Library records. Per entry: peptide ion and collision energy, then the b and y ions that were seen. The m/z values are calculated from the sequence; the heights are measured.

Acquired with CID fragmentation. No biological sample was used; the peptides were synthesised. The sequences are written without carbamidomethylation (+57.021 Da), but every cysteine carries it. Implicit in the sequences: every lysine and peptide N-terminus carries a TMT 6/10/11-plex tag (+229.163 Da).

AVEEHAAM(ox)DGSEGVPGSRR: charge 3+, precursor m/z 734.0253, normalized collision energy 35
286.67  8 "y5²⁺"
364.71  15 "y7²⁺"
398.21  8 "b5²⁺"
501.26  100 "y10²⁺"
572.33  15 "y5"
600.28  8 "b9²⁺"
658.36  15 "b4"
703.33  8 "y14²⁺"
765.34  8 "b13²⁺"
771.86  8 "y15²⁺"
814.87  15 "b14²⁺"
1013.48  8 "b18²⁺"
1199.56  31 "b9"

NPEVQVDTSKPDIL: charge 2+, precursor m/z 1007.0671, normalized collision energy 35
344.21  8 "b1"
570.31  11 "b3"
669.38  9 "b4"
778.94  40 "b10²⁺"
797.44  8 "b5"
814.52  4 "y5"
827.46  2 "b11²⁺"
835.46  2 "y13²⁺"
884.98  100 "b12²⁺"
896.50  7 "b6"
901.56  4 "y6"
941.52  22 "b13²⁺"
1011.53  5 "b7"
1112.58  2 "b8"
1117.63  8 "y8"
1199.61  3 "b9"
1216.70  8 "y9"
1344.76  5 "y10"
1443.83  4 "y11"
1556.87  2 "b10"
1669.92  10 "y13"

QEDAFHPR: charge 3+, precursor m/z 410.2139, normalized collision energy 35
120.08  12 "imm(F)"
175.12  39 "y1"
205.12  28 "y3²⁺"
272.17  100 "y2"
278.65  22 "y4²⁺"
314.17  97 "y5²⁺"
358.23  15 "b1"
371.69  47 "y6²⁺"
436.21  2 "y7²⁺"
479.24  53 "b6²⁺"
487.27  19 "b2"
527.76  22 "b7²⁺"
556.30  28 "y4"
602.30  66 "b3"
627.34  7 "y5"
673.34  48 "b4"
742.36  2 "y6"
820.40  28 "b5"

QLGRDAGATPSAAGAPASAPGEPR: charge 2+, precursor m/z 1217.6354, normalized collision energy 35
358.23  3 "b1"
471.31  4 "b2"
528.33  3 "b3"
555.29  9 "y5"
626.33  4 "y6"
668.34  1 "y15²⁺"
677.87  1 "b12²⁺"
684.44  6 "b4"
713.36  5 "y7"
741.90  1 "b14²⁺"
777.42  2 "b15²⁺"
782.89  13 "y18²⁺"
784.39  1 "y8"
799.46  67 "b5"
861.46  1 "b17²⁺"
870.50  4 "b6"
881.45  18 "y9"
904.98  4 "b18²⁺"
927.52  2 "b7"
940.49  3 "b19²⁺"
952.48  3 "y10"
953.97  2 "y21²⁺"
982.48  5 "y22²⁺"
998.56  6 "b8"
1009.51  9 "y11"
1017.53  2 "b21²⁺"
1039.02  7 "y23²⁺"
1080.54  7 "y12"
1082.05  9 "b22²⁺"
1099.61  8 "b9"
1130.58  9 "b23²⁺"
1151.58  6 "y13"
1196.66  9 "b10"
1283.69  3 "b11"
1335.67  28 "y15"
1354.73  4 "b12"
1425.76  7 "b13"
1436.71  6 "y16"
1482.79  6 "b14"
1507.75  3 "y17"
1553.82  19 "b15"
1564.77  11 "y18"
1635.81  100 "y19"
1721.91  5 "b17"
1750.84  10 "y20"
1808.95  8 "b18"
1879.98  17 "b19"

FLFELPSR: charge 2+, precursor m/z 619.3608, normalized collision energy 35
175.12  1 "y1"
359.20  8 "y3"
377.24  22 "b1"
472.29  100 "y4"
490.32  20 "b2"
601.33  12 "y5"
637.39  14 "b3"
748.40  18 "y6"
766.43  100 "b4"
861.48  25 "y7"
879.52  42 "b5"
976.57  1 "b6"
1063.60  8 "b7"

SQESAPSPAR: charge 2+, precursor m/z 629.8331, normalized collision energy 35
246.16  1 "y2"
264.15  1 "y5²⁺"
299.67  2 "y6²⁺"
317.20  15 "b1"
343.21  10 "y3"
430.24  3 "y4"
445.26  18 "b2"
527.29  39 "y5"
574.30  66 "b3"
598.33  30 "y6"
661.34  42 "b4"
685.36  88 "y7"
732.37  100 "b5"
814.41  21 "y8"
829.43  6 "b6"
916.46  65 "b7"
942.46  24 "y9"
1013.51  2 "b8"
1084.55  33 "b9"

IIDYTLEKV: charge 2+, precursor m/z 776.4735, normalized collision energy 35
343.25  26 "b1"
456.34  13 "b2"
475.34  26 "y2"
571.37  100 "b3"
604.39  13 "y3"
605.35  8 "y8²⁺"
717.47  16 "y4"
734.43  10 "b4"
818.52  13 "y5"
835.48  7 "b5"
948.56  5 "b6"
981.58  50 "y6"
1077.60  9 "b7"
1096.61  13 "y7"
1209.69  12 "y8"